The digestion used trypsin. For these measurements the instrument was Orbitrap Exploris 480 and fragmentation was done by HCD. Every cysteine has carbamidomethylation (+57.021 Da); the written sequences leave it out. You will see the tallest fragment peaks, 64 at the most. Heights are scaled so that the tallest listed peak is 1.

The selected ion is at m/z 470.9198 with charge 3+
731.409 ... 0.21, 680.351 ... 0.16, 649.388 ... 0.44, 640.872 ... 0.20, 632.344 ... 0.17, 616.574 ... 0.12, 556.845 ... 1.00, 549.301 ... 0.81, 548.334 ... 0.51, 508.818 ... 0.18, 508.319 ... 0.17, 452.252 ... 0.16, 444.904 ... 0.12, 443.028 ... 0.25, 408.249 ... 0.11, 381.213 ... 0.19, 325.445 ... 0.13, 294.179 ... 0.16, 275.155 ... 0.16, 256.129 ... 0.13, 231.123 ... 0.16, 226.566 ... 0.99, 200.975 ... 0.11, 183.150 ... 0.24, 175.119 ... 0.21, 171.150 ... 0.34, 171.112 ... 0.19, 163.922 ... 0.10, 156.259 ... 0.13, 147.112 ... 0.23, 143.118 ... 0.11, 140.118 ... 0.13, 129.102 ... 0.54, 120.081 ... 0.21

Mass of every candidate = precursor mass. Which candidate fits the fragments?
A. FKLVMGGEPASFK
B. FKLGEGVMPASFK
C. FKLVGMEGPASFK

FKLGEGVMPASFK (B).

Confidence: 99%
Assignments:
immonium F 120.08
y(1)-H2O 129.10
y(1) 147.11
internal PAS 256.13
y(5)++ 275.16
y(2) 294.18
y(3) 381.21
y(4) 452.25
y(5) 549.30
b(6) 632.34
y(6) 680.35
b(7) 731.41